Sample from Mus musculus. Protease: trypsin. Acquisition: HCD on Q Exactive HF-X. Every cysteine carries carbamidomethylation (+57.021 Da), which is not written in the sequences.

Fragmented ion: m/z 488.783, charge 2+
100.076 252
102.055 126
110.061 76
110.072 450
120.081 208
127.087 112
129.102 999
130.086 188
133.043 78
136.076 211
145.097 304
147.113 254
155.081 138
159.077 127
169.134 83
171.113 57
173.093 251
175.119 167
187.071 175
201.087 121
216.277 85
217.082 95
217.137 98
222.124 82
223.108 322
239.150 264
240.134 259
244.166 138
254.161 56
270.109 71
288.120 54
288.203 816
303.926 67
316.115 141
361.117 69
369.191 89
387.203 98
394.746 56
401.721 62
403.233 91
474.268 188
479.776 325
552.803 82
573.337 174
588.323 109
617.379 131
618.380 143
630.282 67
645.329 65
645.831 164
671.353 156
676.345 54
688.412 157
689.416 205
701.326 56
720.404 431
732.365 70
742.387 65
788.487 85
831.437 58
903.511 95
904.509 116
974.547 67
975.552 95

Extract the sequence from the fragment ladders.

Precursor: m/z 488.783; charge: 2+; neutral mass: 975.551 Da.

y fragments, read from the C-terminus, starting with one water and one proton (19.018):
y1 175.119: +156.101 = R
y2 288.203: +113.084 = L/I
y3 403.233: +115.030 = D
y4 474.268: +71.035 = A
y5 573.337: +99.069 = V
y6 720.404: +147.067 = F
From the last y ion to the whole peptide (MH+): 256.15 = tentatively K + Q, order unknown

These steps get as far as [gap 256.15]FVADLR, leaving the gaps open. Mass does not tell L from I, so L stands for either.

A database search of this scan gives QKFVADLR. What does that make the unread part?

256.15: QK, 256.154 by calculation
Total: 975.550 Da calculated, 975.551 Da from the precursor.

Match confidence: 99%
Peaks accounted for:
288.203	y2
720.404	y6
479.776	precursor-H2O++
239.150	b2-H2O
240.134	b2-NH3
120.081	immonium F
474.268	y4
573.337	y5
175.119	y1
671.353	b6-H2O
387.203	b3-NH3
403.233	y3